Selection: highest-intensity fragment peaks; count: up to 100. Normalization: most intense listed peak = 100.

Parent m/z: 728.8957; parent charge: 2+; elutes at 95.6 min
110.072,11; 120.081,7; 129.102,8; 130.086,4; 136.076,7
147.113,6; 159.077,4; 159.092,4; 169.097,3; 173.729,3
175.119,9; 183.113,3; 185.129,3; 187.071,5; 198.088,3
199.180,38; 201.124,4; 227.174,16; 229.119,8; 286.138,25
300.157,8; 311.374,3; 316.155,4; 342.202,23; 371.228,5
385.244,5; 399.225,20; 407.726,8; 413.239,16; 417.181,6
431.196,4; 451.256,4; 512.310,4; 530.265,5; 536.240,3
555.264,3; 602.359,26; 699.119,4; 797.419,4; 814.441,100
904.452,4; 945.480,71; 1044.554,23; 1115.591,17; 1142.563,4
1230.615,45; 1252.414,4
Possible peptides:
* LIDAVMPDVVQTR [0.99]
Modifications: none; Formula: C63H109N17O20S; Calculated mass: 1455.7755 Da; Share of listed intensity explained: 82%; Backbone bonds with an ion: 7 of 12
Marked peaks:
ion	m/z
DA-CO internal	159.077
y_1	175.119
DA internal	187.071
a_2	199.180
ID-CO internal	201.124
b_2	227.174
ID internal	229.119
DAV internal	286.138
IDA internal	300.157
b_3	342.202
a_4	385.244
IDAV internal	399.225
y_7^2	407.726
b_4	413.239
DAVM internal	417.181
b_5	512.310
y_5	602.359
y_7-NH3	797.419
y_7	814.441
y_8	945.480
y_9	1044.554
y_10	1115.591
y_11	1230.615

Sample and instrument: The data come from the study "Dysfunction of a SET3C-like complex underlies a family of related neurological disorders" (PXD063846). Taxon: Mus musculus. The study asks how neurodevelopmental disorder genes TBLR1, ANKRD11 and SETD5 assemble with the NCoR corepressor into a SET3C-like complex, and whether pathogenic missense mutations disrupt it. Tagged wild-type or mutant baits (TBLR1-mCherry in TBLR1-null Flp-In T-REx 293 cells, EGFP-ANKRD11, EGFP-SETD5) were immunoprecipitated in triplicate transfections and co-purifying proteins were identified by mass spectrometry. The sample was digested using trypsin. Fragmentation: HCD.